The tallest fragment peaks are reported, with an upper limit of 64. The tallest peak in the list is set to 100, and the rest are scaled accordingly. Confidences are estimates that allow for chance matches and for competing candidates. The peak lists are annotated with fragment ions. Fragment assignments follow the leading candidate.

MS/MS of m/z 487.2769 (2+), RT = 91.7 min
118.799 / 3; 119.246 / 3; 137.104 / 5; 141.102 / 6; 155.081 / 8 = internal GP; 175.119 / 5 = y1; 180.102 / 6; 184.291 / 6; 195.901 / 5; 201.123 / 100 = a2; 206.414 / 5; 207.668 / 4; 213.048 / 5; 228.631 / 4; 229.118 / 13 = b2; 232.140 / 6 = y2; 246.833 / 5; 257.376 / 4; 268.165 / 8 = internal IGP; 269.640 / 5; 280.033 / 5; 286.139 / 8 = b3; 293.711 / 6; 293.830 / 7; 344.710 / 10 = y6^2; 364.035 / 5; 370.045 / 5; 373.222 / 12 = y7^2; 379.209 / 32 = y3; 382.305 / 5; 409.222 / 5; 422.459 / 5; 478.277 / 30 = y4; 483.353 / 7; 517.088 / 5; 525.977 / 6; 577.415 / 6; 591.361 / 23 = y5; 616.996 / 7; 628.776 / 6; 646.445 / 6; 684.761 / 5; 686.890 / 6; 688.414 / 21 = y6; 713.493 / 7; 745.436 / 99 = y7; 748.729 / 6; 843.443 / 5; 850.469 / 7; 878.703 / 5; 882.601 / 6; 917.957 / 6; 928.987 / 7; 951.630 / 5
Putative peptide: DIGPLVFGR (firm, 99%)
Modified residues: none
Monoisotopic mass: 972.5393 Da
Precursor mass error: -0.0 ppm
Explained intensity: 63%
Backbone bonds with an ion: 7 of 8
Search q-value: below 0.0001
Protein match: Bifunctional lysine-specific demethylase and histidyl-hydroxylase (CHLRE_07g356600v5, A0A2K3DLP9)
Taxon: Chlamydomonas reinhardtii
Observed mass: 972.539 Da
Stretches of unproven order: D1-I2

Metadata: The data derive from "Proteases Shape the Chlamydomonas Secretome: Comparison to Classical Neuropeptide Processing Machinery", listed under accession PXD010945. Organism: Chlamydomonas reinhardtii. Sample details: material: soluble secretome of mating gametes; extract: SDS-PAGE gel slice, tryptic digest. Protein cleavage by trypsin. MS instrument: Orbitrap Fusion.